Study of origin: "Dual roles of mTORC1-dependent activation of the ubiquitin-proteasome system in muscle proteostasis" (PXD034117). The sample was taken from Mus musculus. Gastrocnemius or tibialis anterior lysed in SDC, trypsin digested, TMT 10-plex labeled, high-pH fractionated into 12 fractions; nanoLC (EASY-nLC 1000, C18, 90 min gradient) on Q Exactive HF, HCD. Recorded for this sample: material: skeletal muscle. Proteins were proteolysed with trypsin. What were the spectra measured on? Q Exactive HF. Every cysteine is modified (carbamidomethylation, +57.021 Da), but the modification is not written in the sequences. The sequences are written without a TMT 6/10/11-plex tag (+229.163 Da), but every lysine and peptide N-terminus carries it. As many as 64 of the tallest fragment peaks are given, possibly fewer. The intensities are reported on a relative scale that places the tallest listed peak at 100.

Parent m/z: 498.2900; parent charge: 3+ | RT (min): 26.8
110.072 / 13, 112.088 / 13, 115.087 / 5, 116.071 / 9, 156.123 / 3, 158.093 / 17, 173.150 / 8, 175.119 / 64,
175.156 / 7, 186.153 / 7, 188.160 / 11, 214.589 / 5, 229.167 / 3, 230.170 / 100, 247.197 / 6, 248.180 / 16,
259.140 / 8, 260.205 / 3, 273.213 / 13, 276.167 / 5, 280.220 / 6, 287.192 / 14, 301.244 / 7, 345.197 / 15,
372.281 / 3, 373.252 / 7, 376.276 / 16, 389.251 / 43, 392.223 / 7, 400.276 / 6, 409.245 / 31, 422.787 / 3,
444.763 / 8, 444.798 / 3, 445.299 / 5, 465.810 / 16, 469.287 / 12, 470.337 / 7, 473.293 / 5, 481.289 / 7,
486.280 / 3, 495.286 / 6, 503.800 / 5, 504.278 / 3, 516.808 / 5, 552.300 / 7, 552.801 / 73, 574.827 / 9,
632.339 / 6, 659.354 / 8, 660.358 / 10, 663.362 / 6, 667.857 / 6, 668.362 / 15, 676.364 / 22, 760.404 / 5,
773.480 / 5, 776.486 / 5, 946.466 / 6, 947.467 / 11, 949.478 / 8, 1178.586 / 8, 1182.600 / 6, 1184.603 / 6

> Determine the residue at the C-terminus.
Arginine, R.

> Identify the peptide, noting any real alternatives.
#1 DKDATDLTR: 0.90

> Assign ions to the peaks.
Imm-R-NH3 at 112.088, y1-NH3+ at 158.093, y1+ at 175.119, cleaved tag at 230.170, y2-NH3+ at 259.140, y2+ at 276.167, b1+ at 345.197, y3+ at 389.251, b3++ at 409.245, b4++ at 444.763, b5-H2O++ at 486.280, b5++ at 495.286, y4+ at 504.278, b6++ at 552.801, y8++ at 574.827, y6+ at 676.364

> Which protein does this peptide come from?
Titin (Ttn, A2ASS6), residues 20027 to 20035.

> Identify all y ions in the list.
y1, y2, y3, y4, y6 and y8.